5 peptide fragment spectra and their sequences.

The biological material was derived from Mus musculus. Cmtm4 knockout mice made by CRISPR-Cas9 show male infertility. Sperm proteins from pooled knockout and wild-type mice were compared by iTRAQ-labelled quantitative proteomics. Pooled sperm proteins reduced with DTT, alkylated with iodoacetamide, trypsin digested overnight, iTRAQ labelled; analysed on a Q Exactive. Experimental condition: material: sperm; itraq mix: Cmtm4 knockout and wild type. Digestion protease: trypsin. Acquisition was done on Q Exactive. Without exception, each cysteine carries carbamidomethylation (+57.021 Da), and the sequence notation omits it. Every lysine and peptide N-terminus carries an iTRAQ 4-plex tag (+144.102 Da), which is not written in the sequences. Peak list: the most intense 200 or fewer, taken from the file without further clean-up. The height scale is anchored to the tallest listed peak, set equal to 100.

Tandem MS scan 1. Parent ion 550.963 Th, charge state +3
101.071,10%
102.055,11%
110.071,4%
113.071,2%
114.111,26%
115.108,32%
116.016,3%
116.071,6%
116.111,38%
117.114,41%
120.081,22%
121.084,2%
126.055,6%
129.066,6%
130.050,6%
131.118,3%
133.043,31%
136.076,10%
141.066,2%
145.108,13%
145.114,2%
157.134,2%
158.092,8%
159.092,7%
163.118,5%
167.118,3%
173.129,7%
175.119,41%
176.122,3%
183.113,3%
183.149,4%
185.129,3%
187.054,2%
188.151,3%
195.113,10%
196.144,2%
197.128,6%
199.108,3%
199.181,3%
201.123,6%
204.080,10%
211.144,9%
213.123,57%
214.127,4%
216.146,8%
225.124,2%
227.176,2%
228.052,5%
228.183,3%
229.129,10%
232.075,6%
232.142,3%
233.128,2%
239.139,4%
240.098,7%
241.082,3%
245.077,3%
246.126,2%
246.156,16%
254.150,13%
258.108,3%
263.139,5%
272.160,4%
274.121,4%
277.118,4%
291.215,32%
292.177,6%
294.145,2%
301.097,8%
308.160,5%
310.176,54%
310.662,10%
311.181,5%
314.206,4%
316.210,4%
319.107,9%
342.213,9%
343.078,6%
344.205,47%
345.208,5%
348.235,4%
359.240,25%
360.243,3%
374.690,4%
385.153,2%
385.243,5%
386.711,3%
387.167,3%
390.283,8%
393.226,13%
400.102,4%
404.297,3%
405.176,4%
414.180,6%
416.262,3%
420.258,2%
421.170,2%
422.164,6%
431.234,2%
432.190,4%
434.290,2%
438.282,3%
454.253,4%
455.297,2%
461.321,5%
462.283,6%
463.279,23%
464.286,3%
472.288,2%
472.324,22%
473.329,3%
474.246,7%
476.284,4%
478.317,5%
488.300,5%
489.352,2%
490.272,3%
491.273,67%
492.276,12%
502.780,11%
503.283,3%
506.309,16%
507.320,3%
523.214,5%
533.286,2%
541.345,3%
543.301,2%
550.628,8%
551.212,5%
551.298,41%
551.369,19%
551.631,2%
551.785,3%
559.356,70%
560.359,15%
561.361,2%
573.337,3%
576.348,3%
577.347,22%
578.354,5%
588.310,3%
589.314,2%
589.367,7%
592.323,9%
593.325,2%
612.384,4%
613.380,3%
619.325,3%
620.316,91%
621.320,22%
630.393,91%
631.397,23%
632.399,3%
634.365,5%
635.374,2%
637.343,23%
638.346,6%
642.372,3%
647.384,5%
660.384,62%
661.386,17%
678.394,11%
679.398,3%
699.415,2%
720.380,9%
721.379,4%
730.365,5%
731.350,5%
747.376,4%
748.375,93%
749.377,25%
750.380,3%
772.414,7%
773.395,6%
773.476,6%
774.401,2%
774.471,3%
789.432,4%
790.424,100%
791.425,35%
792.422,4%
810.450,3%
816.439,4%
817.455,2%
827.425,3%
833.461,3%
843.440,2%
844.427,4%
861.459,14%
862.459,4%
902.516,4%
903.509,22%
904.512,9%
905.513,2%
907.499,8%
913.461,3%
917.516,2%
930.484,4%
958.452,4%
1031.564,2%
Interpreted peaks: y1 175.119, y2 246.156, y3 359.240, y4 472.324, y5 559.356, y6 630.393, y7 790.424, y8 903.509, y9 1031.564, b1 216.146, b2 344.205, b3 491.273, b4 620.316, b5 748.375, b6 861.459, y1-NH3 158.092, y2-NH3 229.129, y3-NH3 342.213, y4-NH3 455.297, y5-H2O 541.345, y6-H2O 612.384, y7-H2O 772.414, y7-NH3 773.395, y7-H2O^2 386.711, b3-NH3 474.246, b5-H2O 730.365, b5-NH3 731.350, b6-H2O 843.440, b6-NH3 844.427, a1 188.151, a2 316.210, a3 463.279, a4 592.323, a5 720.380, a6 833.461, int LA-CO 157.134, int SL-CO 173.129, int SL-H2O 183.113, int LA 185.129, int LL-CO 199.181, int SL 201.123, int CA-CO 204.080, int LL 227.176, int CA 232.075, int EQ-H2O 240.098, int LC-CO 246.126, int ASL-H2O 254.150, int EQ 258.108, int ASL 272.160, int LC 274.121, int FE 277.118, int CAS-H2O 301.097, int SLL 314.206, int CAS 319.107, int ASLL 385.243, int QFE-H2O 387.167, int QFE 405.176, int LCAS 432.190, imm Q 101.071, imm E 102.055, imm F 120.081, imm C(cam) 133.043, intact tag 145.108, reporter 114.111, reporter 115.108, reporter 116.111, reporter 117.114, imm F 13C 121.084, y1 13C 176.122, b2 13C 345.208, y3 13C 360.243, a3 13C 464.286, y4 13C 473.329, b3 13C 492.276, y5 13C 560.359, y5 13C2 561.361, a4 13C 593.325, b4 13C 621.320, y6 13C 631.397, y6 13C2 632.399, a5 13C 721.379, b5 13C 749.377, b5 13C2 750.380, y7-NH3 13C 774.401, y7 13C 791.425, y7 13C2 792.422, b6 13C 862.459, y8 13C 904.512, y8 13C2 905.513
Ranking:
1) AQFEQLCASLLAR | very strong, 99%

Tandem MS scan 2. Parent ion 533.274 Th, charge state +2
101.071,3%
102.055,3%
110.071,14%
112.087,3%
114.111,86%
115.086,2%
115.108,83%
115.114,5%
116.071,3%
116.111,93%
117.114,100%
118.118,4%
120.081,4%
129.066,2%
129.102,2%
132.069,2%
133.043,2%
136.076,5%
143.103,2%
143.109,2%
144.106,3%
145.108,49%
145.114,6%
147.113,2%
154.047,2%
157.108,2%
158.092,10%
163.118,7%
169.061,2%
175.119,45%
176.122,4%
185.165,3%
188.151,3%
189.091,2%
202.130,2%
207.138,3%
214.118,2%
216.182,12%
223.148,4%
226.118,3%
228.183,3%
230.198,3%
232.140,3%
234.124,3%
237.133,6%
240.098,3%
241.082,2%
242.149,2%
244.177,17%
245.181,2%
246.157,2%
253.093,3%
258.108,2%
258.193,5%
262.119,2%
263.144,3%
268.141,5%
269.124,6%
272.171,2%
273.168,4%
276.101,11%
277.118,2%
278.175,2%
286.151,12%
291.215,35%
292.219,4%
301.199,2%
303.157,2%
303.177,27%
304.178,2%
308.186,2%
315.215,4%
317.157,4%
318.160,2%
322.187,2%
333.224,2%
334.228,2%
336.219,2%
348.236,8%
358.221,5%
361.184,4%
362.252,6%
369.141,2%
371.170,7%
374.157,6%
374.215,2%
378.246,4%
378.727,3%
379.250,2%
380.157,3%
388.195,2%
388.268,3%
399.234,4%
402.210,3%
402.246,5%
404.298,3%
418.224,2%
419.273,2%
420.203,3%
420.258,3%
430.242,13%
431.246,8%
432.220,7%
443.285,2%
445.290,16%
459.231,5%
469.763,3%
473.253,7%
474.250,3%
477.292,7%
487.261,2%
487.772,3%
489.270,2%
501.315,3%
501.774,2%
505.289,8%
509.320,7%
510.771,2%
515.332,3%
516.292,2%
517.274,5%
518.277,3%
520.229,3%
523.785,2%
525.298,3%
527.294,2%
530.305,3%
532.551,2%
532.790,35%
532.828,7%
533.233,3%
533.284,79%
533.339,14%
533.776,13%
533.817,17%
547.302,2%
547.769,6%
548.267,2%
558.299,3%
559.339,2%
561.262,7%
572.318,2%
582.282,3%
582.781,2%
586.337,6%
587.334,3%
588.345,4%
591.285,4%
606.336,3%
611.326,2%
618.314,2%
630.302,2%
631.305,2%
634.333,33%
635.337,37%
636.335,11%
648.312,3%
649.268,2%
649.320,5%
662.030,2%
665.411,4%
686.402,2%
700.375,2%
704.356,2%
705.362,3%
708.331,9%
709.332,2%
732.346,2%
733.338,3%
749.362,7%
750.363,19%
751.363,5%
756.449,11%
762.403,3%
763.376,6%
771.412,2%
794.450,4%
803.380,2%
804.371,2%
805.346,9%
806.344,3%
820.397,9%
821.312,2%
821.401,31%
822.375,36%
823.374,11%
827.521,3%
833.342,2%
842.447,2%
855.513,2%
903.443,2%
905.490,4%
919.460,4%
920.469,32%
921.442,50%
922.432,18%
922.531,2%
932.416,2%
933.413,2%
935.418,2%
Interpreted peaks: y1 175.119, y2 303.177, y3 432.220, y4 561.262, y5 708.331, y6 822.375, b1 244.177, b2 358.221, b3 505.289, b4 634.333, b5 763.376, y1-H2O 157.108, y1-NH3 158.092, y2-NH3 286.151, y6-H2O 804.371, y6-NH3 805.346, a1 216.182, a3 477.292, a4 606.336, imm Q 101.071, imm E 102.055, imm R-NH3 112.087, imm F 120.081, intact tag 145.108, reporter 114.111, reporter 115.108, reporter 115.114, reporter 116.111, reporter 117.114, reporter 13C 118.118, y1 13C 176.122, b1 13C 245.181, y2 13C 304.178, y5 13C 709.332, y6-NH3 13C 806.344, y6 13C 823.374
Ranking:
1) VNFEEQR | very strong, 99%

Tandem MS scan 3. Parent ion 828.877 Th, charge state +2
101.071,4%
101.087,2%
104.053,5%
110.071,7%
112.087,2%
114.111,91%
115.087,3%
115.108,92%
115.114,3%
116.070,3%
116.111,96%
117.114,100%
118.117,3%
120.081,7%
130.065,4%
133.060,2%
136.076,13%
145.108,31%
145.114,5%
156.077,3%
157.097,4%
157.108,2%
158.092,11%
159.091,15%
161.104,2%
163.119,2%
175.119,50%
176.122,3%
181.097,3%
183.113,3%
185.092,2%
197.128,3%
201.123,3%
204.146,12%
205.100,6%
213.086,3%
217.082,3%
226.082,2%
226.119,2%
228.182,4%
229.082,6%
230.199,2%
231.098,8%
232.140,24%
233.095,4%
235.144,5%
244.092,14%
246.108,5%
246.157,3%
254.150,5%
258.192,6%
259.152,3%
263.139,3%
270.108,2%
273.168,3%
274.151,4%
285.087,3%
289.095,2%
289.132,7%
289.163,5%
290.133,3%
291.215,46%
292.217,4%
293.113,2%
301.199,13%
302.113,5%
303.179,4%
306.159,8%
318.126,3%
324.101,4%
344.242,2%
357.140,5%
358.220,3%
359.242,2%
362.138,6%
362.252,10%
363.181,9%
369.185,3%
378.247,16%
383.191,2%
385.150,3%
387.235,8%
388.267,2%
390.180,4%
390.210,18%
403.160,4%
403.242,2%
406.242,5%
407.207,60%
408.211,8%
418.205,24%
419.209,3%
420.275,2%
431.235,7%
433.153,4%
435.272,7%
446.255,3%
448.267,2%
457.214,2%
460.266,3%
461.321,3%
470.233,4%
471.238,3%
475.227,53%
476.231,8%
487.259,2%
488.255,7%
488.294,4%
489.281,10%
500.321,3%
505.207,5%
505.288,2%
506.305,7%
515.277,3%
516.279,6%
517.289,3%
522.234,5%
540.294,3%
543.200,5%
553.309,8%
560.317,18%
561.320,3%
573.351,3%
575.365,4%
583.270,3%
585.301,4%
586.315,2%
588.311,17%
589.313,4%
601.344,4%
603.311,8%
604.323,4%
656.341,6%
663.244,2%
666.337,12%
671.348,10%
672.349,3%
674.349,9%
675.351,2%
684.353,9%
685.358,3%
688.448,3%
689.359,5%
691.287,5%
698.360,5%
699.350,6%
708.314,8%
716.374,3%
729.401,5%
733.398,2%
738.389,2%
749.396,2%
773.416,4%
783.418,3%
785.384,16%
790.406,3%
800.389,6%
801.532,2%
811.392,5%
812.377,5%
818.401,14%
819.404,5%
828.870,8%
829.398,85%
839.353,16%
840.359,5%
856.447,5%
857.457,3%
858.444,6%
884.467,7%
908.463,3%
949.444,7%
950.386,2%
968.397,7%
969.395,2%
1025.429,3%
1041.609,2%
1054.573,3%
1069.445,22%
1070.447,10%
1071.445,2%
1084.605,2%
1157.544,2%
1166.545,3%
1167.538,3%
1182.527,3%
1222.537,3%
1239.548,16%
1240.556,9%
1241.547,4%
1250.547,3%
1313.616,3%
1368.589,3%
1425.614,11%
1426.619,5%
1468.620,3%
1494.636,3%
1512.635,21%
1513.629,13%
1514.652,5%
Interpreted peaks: y1 175.119, y2 306.159, y3 407.207, y4 522.234, y5 708.314, y6 839.353, y7 968.397, y8 1069.445, y9 1182.527, y10 1239.548, y11 1368.589, y12 1425.614, b1 232.140, b2 289.163, b3 418.205, b4 475.227, b5 588.311, b6 689.359, b7 818.401, b8 949.444, b10 1250.547, y1-H2O 157.108, y1-NH3 158.092, y2-NH3 289.132, y3-NH3 390.180, y4-NH3 505.207, y5-NH3 691.287, y7-H2O 950.386, b4-H2O 457.214, b6-H2O 671.348, b7-H2O 800.389, a1 204.146, a3 390.210, a5 560.317, a7 790.406, int TM-CO 205.100, int TE-H2O 213.086, int DT 217.082, int GEG-H2O 226.082, int TE 231.098, int TM 233.095, int GEG 244.092, int MW-CO 290.133, int WD 302.113, int MW 318.126, int TEM 362.138, int WDT-H2O 385.150, int WDT 403.160, int MWD 433.153, imm M 104.053, imm R-NH3 112.087, imm W 159.091, intact tag 145.108, reporter 114.111, reporter 115.108, reporter 115.114, reporter 116.111, reporter 117.114, reporter 13C 118.117, y1 13C 176.122, y3 13C 408.211, b3 13C 419.209, b4 13C 476.231, a5 13C 561.320, b5 13C 589.313, b6-H2O 13C 672.349, b7 13C 819.404, y6 13C 840.359, y7 13C 969.395, y8 13C 1070.447, y8 13C2 1071.445, y10 13C 1240.556, y12 13C 1426.619
Ranking:
1) SGEGITEMWDTMR | very strong, 99%

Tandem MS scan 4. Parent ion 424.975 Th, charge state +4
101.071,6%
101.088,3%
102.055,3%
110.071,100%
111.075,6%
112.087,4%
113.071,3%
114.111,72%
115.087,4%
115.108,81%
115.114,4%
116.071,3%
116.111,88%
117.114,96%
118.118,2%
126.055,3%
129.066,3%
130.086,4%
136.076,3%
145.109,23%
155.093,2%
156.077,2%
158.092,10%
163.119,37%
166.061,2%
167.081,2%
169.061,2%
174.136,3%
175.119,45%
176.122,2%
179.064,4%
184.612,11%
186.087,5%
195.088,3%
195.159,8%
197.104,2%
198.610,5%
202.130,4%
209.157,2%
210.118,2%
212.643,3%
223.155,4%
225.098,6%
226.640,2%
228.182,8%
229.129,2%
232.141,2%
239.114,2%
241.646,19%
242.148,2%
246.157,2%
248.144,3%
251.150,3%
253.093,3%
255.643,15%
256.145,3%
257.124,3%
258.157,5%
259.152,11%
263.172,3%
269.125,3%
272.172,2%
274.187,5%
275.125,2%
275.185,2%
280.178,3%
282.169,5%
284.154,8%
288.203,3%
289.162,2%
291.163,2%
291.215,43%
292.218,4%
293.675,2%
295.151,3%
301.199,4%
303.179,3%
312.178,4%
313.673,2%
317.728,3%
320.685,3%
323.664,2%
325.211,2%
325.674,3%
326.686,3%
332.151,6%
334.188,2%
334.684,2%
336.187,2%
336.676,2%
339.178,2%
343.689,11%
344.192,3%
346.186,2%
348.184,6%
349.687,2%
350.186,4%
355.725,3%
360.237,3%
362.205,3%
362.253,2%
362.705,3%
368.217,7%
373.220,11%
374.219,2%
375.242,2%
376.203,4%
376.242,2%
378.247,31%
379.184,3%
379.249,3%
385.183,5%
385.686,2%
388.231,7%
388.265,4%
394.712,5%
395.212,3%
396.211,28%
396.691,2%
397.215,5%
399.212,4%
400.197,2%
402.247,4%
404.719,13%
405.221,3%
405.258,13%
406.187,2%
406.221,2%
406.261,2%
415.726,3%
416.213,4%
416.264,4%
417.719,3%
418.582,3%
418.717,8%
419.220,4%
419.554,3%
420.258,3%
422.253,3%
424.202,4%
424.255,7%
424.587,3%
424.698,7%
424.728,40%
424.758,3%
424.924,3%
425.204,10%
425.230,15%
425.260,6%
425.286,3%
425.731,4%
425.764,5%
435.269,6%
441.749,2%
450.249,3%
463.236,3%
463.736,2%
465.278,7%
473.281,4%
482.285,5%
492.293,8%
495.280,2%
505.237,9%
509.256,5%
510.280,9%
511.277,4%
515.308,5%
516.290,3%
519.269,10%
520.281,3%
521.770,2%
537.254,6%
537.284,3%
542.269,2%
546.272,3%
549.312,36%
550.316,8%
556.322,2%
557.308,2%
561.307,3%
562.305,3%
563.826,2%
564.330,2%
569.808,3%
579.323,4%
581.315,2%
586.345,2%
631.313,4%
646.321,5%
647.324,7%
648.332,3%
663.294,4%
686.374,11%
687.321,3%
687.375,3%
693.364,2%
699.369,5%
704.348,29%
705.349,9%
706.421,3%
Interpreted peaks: y1 291.215, y2 378.247, y3 435.269, y4 492.293, y5 549.312, y6 686.374, y6^2 343.689, b1 259.152, b2 396.211, b2^2 198.610, b3 495.280, b3^2 248.144, b6^2 376.203, y1-NH3 274.187, y2-H2O 360.237, y6-H2O^2 334.684, b2-NH3 379.184, a2 368.217, int AGQ 257.124, imm Q 101.071, imm H 110.071, intact tag 145.109, reporter 114.111, reporter 115.108, reporter 115.114, reporter 116.111, reporter 117.114, imm H 13C 111.075, reporter 13C 118.118, y1 13C 292.218, y6^2 13C 344.192, y2 13C 379.249, b2 13C 397.215, y5 13C 550.316, y6 13C 687.375
Ranking:
1) NHVAGQM(ox)LHGGGSK | very strong, 99%

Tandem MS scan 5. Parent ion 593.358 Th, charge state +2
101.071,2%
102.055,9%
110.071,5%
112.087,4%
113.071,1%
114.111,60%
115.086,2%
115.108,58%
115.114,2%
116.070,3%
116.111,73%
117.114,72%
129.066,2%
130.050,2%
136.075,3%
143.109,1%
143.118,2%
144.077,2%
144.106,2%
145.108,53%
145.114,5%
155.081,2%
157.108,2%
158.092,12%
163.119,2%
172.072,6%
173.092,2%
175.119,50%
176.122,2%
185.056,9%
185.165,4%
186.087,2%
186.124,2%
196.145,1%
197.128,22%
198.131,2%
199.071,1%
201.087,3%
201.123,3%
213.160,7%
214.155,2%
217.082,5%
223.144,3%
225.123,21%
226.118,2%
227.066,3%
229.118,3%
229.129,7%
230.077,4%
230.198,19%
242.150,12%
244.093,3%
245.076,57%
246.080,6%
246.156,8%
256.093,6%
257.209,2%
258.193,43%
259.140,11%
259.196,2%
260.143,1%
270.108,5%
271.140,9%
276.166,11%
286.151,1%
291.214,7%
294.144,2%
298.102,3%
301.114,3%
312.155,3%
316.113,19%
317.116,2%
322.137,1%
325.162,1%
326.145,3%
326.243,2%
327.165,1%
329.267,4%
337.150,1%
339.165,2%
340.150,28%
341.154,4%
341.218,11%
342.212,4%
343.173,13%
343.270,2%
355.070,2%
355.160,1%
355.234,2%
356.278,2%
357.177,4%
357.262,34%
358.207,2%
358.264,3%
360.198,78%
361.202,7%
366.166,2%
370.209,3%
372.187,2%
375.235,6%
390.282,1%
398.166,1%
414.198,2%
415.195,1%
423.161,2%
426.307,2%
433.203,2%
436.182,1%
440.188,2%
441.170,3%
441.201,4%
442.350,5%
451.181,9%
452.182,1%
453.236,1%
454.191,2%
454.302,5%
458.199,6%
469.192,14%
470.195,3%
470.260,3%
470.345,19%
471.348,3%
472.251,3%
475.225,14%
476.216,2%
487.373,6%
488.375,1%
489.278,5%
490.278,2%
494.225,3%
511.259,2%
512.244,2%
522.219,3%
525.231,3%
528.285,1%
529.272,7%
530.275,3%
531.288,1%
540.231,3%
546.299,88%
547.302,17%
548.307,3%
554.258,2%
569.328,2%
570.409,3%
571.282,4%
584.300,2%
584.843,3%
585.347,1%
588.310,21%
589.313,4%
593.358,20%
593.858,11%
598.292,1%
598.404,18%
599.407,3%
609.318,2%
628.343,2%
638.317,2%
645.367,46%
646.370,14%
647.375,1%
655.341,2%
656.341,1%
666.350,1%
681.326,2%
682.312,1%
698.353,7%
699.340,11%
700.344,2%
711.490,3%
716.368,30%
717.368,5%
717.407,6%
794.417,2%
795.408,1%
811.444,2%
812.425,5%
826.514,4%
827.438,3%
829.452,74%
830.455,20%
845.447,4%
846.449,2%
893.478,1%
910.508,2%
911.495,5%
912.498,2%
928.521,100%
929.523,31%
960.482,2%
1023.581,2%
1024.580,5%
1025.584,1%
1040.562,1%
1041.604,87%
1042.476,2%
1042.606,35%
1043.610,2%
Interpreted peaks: y1 175.119, y2 246.156, y3 360.198, y4 475.225, y5 588.310, y6 716.368, y7 829.452, y8 928.521, b1 258.193, b2 357.262, b3 470.345, b4 598.404, b5 711.490, b6 826.514, y1-H2O 157.108, y1-NH3 158.092, y2-NH3 229.129, y3-NH3 343.173, y4-NH3 458.199, y5-NH3 571.282, y6-H2O 698.353, y6-NH3 699.340, y7-H2O 811.444, y7-NH3 812.425, y8-H2O 910.508, y8-NH3 911.495, a1 230.198, a2 329.267, a3 442.350, a4 570.409, p-NH3^2 584.843, p^2 593.358, int VL-CO 185.165, int NA 186.087, int ID-CO 201.123, int VL 213.160, int LQ-CO 214.155, int ID 229.118, int DN 230.077, int LQ 242.150, int DNA 301.114, int VLQ 341.218, int LQI 355.234, int QID 357.177, int IDNA 414.198, int VLQI 454.302, int LQID 470.260, imm Q 101.071, imm R-NH3 112.087, intact tag 145.108, reporter 114.111, reporter 115.108, reporter 115.114, reporter 116.111, reporter 117.114, y1 13C 176.122, b1 13C 259.196, b2 13C 358.264, y3 13C 361.202, b3 13C 471.348, p-NH3^2 13C 585.347, y5 13C 589.313, p^2 13C 593.858, b4 13C 599.407, y6-NH3 13C 700.344, y6 13C 717.368, y7 13C 830.455, y8-NH3 13C 912.498, y8 13C 929.523
Ranking:
1) IVLQIDNAR | very strong, 99%